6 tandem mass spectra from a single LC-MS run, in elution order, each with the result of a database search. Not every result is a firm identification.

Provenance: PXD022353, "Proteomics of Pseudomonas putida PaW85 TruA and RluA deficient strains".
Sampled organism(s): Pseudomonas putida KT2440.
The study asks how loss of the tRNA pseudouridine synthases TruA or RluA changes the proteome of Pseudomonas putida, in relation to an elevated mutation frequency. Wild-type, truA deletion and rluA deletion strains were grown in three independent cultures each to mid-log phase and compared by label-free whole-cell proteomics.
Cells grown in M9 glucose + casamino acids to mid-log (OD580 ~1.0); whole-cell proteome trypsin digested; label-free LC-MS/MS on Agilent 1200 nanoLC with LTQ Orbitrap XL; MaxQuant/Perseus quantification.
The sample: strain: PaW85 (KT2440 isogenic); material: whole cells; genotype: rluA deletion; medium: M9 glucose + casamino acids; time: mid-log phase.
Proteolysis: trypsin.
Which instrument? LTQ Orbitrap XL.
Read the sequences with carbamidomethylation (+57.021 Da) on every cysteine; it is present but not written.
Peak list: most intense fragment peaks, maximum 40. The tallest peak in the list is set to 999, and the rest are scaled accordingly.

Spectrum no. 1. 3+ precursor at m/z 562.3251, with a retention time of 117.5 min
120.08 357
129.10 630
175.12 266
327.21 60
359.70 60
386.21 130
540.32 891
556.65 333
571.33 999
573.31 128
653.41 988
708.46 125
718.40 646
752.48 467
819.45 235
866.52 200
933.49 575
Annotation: 175.12 y1, 386.21 y3, 571.33 y5, 718.40 y6, 359.70 y6^2, 819.45 y7, 933.49 y8, 327.21 b3, 540.32 b5, 653.41 b6, 752.48 b7, 866.52 b8, 556.65 p-NH3^3, 120.08 F immonium
Matches:
- GRLNVLVNTFGKNPR, 99%
Protein: 2-oxoglutarate dehydrogenase E1 component (sucA, Q88FA9)

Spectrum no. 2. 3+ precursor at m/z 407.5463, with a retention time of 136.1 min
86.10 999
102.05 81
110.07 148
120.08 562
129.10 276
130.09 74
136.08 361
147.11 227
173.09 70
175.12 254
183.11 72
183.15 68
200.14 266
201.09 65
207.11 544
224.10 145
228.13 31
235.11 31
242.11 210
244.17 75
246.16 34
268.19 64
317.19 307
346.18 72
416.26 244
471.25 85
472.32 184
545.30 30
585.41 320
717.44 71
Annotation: 175.12 y1, 246.16 y2, 317.19 y3, 416.26 y4, 545.30 y5, 235.11 b2, 207.11 a2, 173.09 int(AE-CO), 201.09 int(AE), 86.10 L/I immonium, 102.05 E immonium, 120.08 F immonium
Matches:
- SFAELGAEVAAR, 99%
Protein: Ribosomal RNA small subunit methyltransferase H (rsmH, Q88N84)

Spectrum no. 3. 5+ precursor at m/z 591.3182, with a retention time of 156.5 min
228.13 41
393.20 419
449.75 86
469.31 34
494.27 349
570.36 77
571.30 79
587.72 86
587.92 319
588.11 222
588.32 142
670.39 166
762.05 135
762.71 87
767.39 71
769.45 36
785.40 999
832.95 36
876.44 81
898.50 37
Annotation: 494.27 y4, 785.40 y7, 393.20 y7^2, 898.50 y8, 449.75 y8^2, 571.30 y10^2, 762.05 y21^3, 469.31 b4, 570.36 b5, 832.95 b16^2, 767.39 y7-H2O, 587.72 p-H2O^5, 587.92 p-NH3^5, 228.13 int(LN), 588.11 p-NH3^5+i
Matches:
- KLNLTVSSLNHVETGAFDKLPGHTFAR, 90%
Protein: Transcriptional regulator, Cro/CI family (PP_0852, Q88PJ8)

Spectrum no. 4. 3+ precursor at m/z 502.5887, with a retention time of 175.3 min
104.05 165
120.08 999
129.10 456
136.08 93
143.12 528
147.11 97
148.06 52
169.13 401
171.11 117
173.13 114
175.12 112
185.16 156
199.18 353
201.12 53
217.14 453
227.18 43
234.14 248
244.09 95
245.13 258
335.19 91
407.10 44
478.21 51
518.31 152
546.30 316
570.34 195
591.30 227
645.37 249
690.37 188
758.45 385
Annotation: 147.11 y1, 234.14 y2, 478.21 y4, 591.30 y5, 690.37 y6, 244.09 b2, 129.10 y1-H2O, 104.05 M immonium
Matches:
- DQLTAMGVVLEDSK, 45%
- DQITAMGVVLEDSK, 45%

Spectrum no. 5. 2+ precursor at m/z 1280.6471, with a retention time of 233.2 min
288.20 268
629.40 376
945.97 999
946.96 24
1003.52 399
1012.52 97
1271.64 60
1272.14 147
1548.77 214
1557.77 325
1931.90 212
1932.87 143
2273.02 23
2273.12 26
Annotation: 288.20 y2, 629.40 y5, 1003.52 y8, 1548.77 y13, 945.97 y16^2, 1012.52 b9, 1557.77 b14, 1931.90 b17, 1271.64 p-H2O^2, 1272.14 p-NH3^2
Matches:
- AALWLDGREPGLYDMQDVLELR, 60%

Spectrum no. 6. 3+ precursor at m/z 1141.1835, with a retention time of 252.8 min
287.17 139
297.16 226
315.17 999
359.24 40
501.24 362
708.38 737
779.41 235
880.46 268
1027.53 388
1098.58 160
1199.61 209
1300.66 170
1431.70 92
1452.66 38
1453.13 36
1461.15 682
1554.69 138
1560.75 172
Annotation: 359.24 y3, 708.38 y6, 779.41 y7, 880.46 y8, 1027.53 y9, 1098.58 y10, 1199.61 y11, 1300.66 y12, 1431.70 y13, 1560.75 y14, 1461.15 y25^2, 315.17 b3, 501.24 b4, 1452.66 y25-NH3^2, 297.16 b3-H2O, 287.17 a3
Matches:
- NSLWPYNFGLSCCYVEMTTAFTAPHDIAR, 90%
Protein: NADH-quinone oxidoreductase subunit B (nuoB, Q88FH6)